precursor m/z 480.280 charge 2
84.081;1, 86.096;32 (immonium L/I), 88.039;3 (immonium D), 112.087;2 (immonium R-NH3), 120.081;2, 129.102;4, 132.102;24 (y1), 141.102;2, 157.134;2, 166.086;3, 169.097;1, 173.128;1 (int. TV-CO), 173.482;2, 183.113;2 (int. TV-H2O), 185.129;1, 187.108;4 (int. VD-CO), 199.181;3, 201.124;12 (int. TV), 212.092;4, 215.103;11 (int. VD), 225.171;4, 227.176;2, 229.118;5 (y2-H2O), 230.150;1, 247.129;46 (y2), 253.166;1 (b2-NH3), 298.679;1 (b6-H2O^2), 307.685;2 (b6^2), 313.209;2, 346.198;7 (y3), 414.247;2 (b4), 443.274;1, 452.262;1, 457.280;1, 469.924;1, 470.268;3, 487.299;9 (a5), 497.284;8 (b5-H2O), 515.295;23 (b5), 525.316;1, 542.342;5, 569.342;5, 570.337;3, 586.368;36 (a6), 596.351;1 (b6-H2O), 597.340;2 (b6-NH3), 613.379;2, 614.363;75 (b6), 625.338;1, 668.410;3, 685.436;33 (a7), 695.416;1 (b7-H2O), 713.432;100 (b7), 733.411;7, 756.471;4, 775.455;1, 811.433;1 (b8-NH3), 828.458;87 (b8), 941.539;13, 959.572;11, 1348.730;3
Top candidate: RLGSTVVDL
Confidence in the match: 0.99
Other possibilities: none
Matched intensity: 84%
Cleavages seen: 5 of 8
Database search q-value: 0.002
Protein: Threonylcarbamoyl-AMP synthase (YRDC, Q86U90)
Protein's organism: Homo sapiens
Observed mass: 958.545 Da

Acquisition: The sample material stems from Homo sapiens. Experimental condition: run type: fraction series; strain: SK-N-MC expressing HLA-A*02:01; material: cells; health: Ewing sarcoma; treatment: untreated; extract: HLA class I peptides (bb7.2 immunoprecipitation); fraction: 1. Digestion: none; peptides measured without protease treatment. Note that the instrument was Orbitrap Fusion.